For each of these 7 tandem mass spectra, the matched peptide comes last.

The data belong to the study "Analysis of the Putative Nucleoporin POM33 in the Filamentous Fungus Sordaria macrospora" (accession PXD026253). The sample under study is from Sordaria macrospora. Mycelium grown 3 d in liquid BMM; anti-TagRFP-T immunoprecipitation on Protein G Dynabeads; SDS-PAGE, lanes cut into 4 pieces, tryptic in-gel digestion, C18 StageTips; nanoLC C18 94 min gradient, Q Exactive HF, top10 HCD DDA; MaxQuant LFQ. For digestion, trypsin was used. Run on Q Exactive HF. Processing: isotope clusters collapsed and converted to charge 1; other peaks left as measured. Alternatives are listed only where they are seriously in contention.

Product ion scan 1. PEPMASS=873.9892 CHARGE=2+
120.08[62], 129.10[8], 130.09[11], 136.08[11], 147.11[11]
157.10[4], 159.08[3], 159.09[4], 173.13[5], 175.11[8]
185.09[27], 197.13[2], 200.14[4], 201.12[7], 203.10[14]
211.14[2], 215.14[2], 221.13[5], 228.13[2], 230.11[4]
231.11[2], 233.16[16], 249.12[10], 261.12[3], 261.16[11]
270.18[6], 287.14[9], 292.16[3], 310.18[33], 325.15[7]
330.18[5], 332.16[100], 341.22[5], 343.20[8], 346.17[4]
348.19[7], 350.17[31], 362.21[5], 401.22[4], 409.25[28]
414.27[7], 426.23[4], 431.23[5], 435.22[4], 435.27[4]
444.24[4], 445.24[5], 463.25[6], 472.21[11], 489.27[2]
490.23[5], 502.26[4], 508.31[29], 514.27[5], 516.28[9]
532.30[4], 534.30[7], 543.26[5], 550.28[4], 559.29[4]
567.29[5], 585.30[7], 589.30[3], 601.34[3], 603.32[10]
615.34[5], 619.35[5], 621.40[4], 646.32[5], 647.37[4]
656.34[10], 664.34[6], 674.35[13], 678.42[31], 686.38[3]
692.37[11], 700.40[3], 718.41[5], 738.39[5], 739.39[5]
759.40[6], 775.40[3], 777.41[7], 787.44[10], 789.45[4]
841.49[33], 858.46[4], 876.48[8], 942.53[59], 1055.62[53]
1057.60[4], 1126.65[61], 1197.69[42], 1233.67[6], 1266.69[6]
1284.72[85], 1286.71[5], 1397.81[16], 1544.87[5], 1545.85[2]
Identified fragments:
147.11 → y1 +K
310.18 → y2 +Y
409.25 → y3 +V
508.31 → y4 +V
621.40 → y5 +I
678.42 → y6 +G
841.49 → y7 +Y
942.53 → y8 +T
1055.62 → y9 +L
1126.65 → y10 +A
1197.69 → y11 +A
1284.72 → y12 +S
1397.81 → y13 +L
1544.87 → y14 +F
203.10 → b2 +TT
350.17 → b3 +F
463.25 → b4 +L
550.28 → b5 +S
692.37 → b7 +AA
129.10 → y1-H2O
130.09 → y1-NH3
292.16 → y2-H2O
1266.69 → y12-H2O
185.09 → b2-H2O
332.16 → b3-H2O
445.24 → b4-H2O
603.32 → b6-H2O
674.35 → b7-H2O
787.44 → b8-H2O
175.11 → a2
159.08 → internal-SA
173.13 → internal-LS-CO
197.13 → internal-LT-H2O
201.12 → internal-LS
215.14 → internal-LT
221.13 → internal-TF-CO
230.11 → internal-SAA
231.11 → internal-TF-H2O
233.16 → internal-FL-CO
249.12 → internal-TF
261.16 → internal-FL
270.18 → internal-GIV
330.18 → internal-FLS-H2O
343.20 → internal-LSAA
348.19 → internal-FLS
362.21 → internal-TFL
120.08 → F immonium
136.08 → Y immonium
Top hit: TTFLSAALTYGIVVYK (0.99)
Protein: Nucleoporin POM33 (SMACR_00774, A0A8S8ZVA8); Measured neutral mass: 1745.964 Da; Order not fixed by the main ion series: none

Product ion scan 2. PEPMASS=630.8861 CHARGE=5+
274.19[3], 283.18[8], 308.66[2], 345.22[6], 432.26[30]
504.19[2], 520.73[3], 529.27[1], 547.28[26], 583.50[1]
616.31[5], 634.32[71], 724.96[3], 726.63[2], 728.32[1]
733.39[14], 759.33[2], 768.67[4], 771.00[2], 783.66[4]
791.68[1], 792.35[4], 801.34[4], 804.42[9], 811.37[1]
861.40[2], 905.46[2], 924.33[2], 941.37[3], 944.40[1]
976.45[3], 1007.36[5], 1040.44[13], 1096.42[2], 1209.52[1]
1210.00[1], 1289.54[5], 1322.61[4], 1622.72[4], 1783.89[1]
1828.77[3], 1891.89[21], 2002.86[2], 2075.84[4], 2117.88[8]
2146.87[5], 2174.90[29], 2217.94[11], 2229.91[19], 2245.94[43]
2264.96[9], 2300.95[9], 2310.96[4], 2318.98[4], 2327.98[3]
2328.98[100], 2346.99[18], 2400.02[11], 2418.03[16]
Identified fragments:
274.19 → y2 +VR
345.22 → y3 +A
432.26 → y4 +S
547.28 → y5 +D
634.32 → y6 +S
733.39 → y7 +V
804.42 → y8 +A
905.46 → y9 +T
1040.44 → b10
520.73 → b10^2
1322.61 → b13 +PGK
811.37 → b16^2 +PSD
2002.86 → b19 +EHD
2117.88 → b20 +D
2174.90 → b21 +G
2245.94 → b22 +A
2346.99 → b23 +T
2418.03 → b24 +A
1209.52 → b24^2
529.27 → y5-H2O
616.31 → y6-H2O
308.66 → y6-H2O^2
976.45 → b10-CH4SO
2328.98 → b23-H2O
2400.02 → b24-H2O
2217.94 → a22
2318.98 → a23
283.18 → internal-PGK
Top hit: VGGGM[Oxidation]LHDQEPGKPSDEHDDGATAVSDSAVR (0.90)
Protein: Band 7 domain-containing protein (SMACR_07504, A0A8S8ZGI3); Measured neutral mass: 3149.394 Da; Order not fixed by the main ion series: V1-E10, P11-K13, P14-D16, E17-D19, V30-R31

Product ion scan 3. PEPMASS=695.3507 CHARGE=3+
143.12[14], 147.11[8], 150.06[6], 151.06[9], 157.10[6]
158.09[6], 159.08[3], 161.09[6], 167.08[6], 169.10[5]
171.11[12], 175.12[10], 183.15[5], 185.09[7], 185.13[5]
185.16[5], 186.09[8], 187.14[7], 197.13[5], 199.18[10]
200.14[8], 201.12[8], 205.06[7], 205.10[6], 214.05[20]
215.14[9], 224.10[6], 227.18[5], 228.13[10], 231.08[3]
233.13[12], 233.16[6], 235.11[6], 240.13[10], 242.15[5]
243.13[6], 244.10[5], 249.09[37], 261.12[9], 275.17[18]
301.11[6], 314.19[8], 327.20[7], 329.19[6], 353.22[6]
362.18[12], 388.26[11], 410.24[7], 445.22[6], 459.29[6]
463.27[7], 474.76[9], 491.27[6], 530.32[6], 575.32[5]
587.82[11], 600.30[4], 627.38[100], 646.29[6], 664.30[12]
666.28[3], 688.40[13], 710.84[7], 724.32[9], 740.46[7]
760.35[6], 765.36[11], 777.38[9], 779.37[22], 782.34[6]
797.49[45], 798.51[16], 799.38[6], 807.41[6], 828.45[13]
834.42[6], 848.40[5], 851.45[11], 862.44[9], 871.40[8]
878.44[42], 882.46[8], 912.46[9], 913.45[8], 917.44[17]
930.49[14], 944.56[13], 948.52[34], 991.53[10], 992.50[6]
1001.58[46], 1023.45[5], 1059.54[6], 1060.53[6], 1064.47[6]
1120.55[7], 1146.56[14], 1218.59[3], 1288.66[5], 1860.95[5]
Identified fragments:
147.11 → y1 +K
530.32 → y5
688.40 → y7 +AS
851.45 → y8 +Y
948.52 → y9 +P
474.76 → y9^2
912.46 → y18^2
261.12 → b2 +LM[Oxidation]
782.34 → b7
1023.45 → b10 +PSG
930.49 → y9-H2O
197.13 → b2-CH4SO
233.13 → a2
Top hit: LM[Oxidation]SAFDTPSGIPYASVNLGK (0.90)
Protein: alpha-1,2-Mannosidase (SMACR_04842, A0A8S8ZWF8); Measured neutral mass: 2083.030 Da; Order not fixed by the main ion series: L1-M2, S3-T7, P8-G10, A14-S15, V16-G19

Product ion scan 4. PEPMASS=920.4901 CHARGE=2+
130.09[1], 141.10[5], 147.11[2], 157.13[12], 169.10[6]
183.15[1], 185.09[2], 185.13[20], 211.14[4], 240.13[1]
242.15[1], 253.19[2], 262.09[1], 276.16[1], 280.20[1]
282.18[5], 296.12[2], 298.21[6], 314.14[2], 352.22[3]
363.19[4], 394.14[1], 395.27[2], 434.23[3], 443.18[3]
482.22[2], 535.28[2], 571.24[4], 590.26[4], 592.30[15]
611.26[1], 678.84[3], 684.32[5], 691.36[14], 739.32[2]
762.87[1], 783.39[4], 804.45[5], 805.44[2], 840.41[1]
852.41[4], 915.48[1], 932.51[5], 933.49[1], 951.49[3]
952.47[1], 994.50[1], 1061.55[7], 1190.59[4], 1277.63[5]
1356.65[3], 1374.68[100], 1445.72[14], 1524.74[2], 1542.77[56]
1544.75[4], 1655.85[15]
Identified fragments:
147.11 → y1 +K
276.16 → y2 +E
363.19 → y3 +S
434.23 → y4 +A
535.28 → y5 +T
592.30 → y6 +G
691.36 → y7 +V
804.45 → y8 +I
932.51 → y9 +Q
1061.55 → y10 +E
1190.59 → y11 +E
1277.63 → y12 +S
1374.68 → y13 +P
1445.72 → y14 +A
1542.77 → y15 +P
1655.85 → y16 +L
185.13 → b2 +AI
298.21 → b3 +L
395.27 → b4 +P
130.09 → y1-NH3
915.48 → y9-NH3
678.84 → y13-H2O^2
762.87 → y15-H2O^2
280.20 → b3-H2O
157.13 → a2
141.10 → internal-PA-CO
169.10 → internal-PA
183.15 → internal-LP-CO
185.09 → internal-PS
211.14 → internal-LP
242.15 → internal-QI
282.18 → internal-LPA
296.12 → internal-PSE-H2O
314.14 → internal-PSE
443.18 → internal-PSEE
482.22 → internal-PAPSE
571.24 → internal-PSEEQ
611.26 → internal-PAPSEE
684.32 → internal-PSEEQI
Top hit: AILPAPSEEQIVGTASEK (0.99)
Protein: Cleft lip and palate transmembrane protein 1 (SMACR_06623, A0A8S8ZLQ5); Measured neutral mass: 1838.966 Da; Order not fixed by the main ion series: A1-I2

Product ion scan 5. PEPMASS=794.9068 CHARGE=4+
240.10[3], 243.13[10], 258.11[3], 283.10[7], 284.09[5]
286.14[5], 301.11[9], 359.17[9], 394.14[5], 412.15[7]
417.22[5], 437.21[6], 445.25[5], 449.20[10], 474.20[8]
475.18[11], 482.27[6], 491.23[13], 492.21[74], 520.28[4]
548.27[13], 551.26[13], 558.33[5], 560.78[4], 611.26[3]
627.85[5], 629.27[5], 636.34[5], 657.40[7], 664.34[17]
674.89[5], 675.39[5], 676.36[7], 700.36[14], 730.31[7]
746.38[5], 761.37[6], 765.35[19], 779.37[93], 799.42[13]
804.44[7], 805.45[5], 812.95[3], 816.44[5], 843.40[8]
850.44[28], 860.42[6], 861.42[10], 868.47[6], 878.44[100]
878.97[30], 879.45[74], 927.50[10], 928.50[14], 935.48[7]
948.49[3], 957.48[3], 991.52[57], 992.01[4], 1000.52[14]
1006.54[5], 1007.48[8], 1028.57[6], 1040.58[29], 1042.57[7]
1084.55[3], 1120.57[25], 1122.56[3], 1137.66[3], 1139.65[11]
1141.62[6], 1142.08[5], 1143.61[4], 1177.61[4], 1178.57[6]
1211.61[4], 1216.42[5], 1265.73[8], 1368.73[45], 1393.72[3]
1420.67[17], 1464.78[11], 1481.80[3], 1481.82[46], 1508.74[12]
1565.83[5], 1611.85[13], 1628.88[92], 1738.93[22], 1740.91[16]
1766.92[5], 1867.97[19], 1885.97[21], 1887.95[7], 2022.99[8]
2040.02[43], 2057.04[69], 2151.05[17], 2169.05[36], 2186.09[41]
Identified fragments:
445.25 → y4
558.33 → y5 +I
657.40 → y6 +V
804.44 → y7 +M[Oxidation]
1508.74 → y13
1211.61 → b11
799.42 → b15^2
1122.56 → b10-H2O
1393.72 → b13-H2O
1178.57 → b22-NH3^2
Top hit: LLDM[Oxidation]VHQSLSAVTVSAPDYDTLM[Oxidation]VIQAAR (0.90)
Protein: Phospholipid/glycerol acyltransferase domain-containing protein (SMACR_07913, A0A8S8ZN72); Measured neutral mass: 3175.598 Da; Order not fixed by the main ion series: L1-A11, V12-S15, P17-L22, Q26-R29

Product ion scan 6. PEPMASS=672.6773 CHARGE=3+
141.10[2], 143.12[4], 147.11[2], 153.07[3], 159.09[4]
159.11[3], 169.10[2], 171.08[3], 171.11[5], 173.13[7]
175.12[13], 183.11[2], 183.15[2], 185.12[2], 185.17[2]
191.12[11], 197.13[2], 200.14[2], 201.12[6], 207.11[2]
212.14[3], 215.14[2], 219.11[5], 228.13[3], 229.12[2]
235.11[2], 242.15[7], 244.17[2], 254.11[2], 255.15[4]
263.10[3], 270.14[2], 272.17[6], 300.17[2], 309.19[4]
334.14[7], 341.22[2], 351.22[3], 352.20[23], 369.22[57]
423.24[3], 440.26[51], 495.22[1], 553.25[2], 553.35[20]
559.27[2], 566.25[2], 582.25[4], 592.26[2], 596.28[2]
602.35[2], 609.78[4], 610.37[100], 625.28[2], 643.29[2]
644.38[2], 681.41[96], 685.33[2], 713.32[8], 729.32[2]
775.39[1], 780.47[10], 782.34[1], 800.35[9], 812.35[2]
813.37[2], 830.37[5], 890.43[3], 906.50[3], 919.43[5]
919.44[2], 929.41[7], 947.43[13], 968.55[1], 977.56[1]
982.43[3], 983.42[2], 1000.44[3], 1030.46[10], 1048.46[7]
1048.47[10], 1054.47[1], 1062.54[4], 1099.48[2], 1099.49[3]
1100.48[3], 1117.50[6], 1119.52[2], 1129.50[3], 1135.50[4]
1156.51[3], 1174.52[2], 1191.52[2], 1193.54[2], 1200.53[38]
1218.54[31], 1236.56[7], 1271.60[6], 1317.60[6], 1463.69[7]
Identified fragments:
175.12 → y1 +R
272.17 → y2 +P
369.22 → y3 +P
185.12 → y3^2
440.26 → y4 +A
553.35 → y5 +L
610.37 → y6 +G
681.41 → y7 +A
780.47 → y8 +V
968.55 → y10 +ST
219.11 → b2 +AF
334.14 → b3 +D
713.32 → b6 +LEH
800.35 → b7 +S
947.43 → b8 +F
1048.47 → b9 +T
1135.50 → b10 +S
1236.56 → b11 +T
1463.69 → b14 +VAG
255.15 → y2-NH3
351.22 → y3-H2O
352.20 → y3-NH3
423.24 → y4-NH3
782.34 → b7-H2O
929.41 → b8-H2O
1030.46 → b9-H2O
1117.50 → b10-H2O
1218.54 → b11-H2O
609.78 → b11-H2O^2
1317.60 → b12-H2O
191.12 → a2
685.33 → a6
919.43 → a8
141.10 → internal-AP-CO
143.12 → internal-VA-CO
169.10 → internal-AP
171.11 → internal-VA
173.13 → internal-TV-CO
183.11 → internal-TV-H2O
201.12 → internal-TV
207.11 → internal-SF-CO
228.13 → internal-VAG
229.12 → internal-DL
235.11 → internal-SF
242.15 → internal-AGL
263.10 → internal-FD
341.22 → internal-VAGL
495.22 → internal-DLEH
Top hit: AFDLEHSFTSTVAGLAPPR (0.99)
Protein: MICOS complex subunit (SMACR_04959, A0A8S9A5P9); Measured neutral mass: 2015.010 Da; Order not fixed by the main ion series: A1-F2, L4-H6

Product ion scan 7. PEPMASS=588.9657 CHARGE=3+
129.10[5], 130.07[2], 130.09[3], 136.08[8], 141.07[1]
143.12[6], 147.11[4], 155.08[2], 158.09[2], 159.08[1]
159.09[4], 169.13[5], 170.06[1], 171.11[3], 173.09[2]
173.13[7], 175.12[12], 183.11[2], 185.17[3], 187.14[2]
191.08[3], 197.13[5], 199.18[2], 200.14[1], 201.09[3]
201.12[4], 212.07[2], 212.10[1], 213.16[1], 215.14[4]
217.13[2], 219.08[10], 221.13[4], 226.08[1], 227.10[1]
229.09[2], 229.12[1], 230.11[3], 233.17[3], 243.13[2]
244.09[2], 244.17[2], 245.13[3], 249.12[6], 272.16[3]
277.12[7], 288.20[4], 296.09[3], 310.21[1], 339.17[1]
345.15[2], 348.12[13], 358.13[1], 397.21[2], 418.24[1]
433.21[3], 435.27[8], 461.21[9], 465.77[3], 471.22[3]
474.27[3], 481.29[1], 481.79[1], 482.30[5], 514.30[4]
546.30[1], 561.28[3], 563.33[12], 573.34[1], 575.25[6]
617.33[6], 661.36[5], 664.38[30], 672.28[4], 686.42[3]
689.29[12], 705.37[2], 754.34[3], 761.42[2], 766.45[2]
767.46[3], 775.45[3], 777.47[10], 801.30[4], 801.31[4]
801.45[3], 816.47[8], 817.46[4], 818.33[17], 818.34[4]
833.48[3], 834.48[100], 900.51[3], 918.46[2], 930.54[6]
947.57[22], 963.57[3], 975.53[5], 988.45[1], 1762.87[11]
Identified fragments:
175.12 → y1 +R
288.20 → y2 +L
435.27 → y3 +F
563.33 → y4 +Q
664.38 → y5 +T
777.47 → y6 +L
834.48 → y7 +G
947.57 → y8 +I
219.08 → b2 +M[Oxidation]A
348.12 → b3 +E
461.21 → b4 +I
575.25 → b5 +N
689.29 → b6 +N
818.34 → b7 +E
988.45 → b9 +IG
158.09 → y1-NH3
418.24 → y3-NH3
546.30 → y4-NH3
816.47 → y7-H2O
817.46 → y7-NH3
930.54 → y8-NH3
465.77 → y8-NH3^2
155.08 → b2-CH4SO
397.21 → b4-CH4SO
754.34 → b7-CH4SO
801.31 → b7-NH3
191.08 → a2
433.21 → a4
143.12 → internal-IG-CO
171.11 → internal-IG
173.09 → internal-AE-CO
187.14 → internal-LT-CO
197.13 → internal-LT-H2O
201.09 → internal-AE
212.10 → internal-TQ-H2O
215.14 → internal-LT
226.08 → internal-NE-H2O
229.09 → internal-NN
230.11 → internal-TQ
243.13 → internal-EI
244.09 → internal-NE
272.16 → internal-GLT
358.13 → internal-NNE
471.22 → internal-EINN
Top hit: M[Oxidation]AEINNEIGLTQFLR (0.90)
Protein: Major facilitator superfamily (MFS) profile domain-containing protein (SMACR_06377, A0A8S8ZNQ2); Measured neutral mass: 1763.875 Da; Order not fixed by the main ion series: M1-A2